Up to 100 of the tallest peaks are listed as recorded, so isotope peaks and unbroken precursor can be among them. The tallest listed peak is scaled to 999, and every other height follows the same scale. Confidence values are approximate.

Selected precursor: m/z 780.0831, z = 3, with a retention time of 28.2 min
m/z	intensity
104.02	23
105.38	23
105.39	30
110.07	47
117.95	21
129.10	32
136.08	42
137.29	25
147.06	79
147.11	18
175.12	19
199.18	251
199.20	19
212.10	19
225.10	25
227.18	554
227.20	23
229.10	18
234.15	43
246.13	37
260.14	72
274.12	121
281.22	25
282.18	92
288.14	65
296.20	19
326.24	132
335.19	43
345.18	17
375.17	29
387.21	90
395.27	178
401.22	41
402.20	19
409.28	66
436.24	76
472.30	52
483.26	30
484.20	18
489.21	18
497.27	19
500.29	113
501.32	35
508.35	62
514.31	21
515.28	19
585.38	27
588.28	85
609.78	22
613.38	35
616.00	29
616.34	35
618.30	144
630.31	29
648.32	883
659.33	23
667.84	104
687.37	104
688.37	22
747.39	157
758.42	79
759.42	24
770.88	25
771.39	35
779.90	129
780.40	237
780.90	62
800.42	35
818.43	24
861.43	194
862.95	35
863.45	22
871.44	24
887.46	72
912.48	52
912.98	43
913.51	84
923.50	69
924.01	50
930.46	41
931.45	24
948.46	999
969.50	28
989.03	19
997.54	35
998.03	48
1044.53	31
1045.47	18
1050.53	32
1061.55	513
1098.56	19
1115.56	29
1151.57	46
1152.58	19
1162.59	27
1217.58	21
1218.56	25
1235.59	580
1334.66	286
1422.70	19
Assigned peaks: 758.42 is y7, 887.46 is y8, 912.48 is y17++, 998.03 is y19++ M+1, 1151.57 is y10, 912.98 is y17++ M+1, 335.19 is y6-H2O++, 136.08 is immonium Y, 862.95 is y16++, 501.32 is y4, 997.54 is y19++, 1050.53 is y9, 759.42 is y7 M+1, 863.45 is y16++ M+1, 1152.58 is y10 M+1, 989.03 is y19-NH3++, 497.27 is b6-H2O, 515.28 is b6, 175.12 is y1, 402.20 is b5, 345.18 is b4
Proposed peptides:
1. SGTVGIVSKSGTLTYEAADQVVR, probability 90%
Modifications: none; Precursor error: +4.2 ppm; Matched intensity: 9%; Bond coverage: 10 of 22; Protein match: Succinate--CoA ligase [ADP-forming] subunit alpha (sucD, F0RCP9); Position in protein: 145-167; Order not shown by the fragments: S1-V4, S8-L13, A17-D19, Q20-V22

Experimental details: The study covers Cellulophaga lytica and Pseudosulfitobacter pseudonitzschiae. Recorded for this sample: material: cells from agar colonies; medium: RMAR agar (1.2% agar). The protease here was trypsin. Tandem mass spectra were obtained on Orbitrap Exploris 480 by means of HCD fragmentation.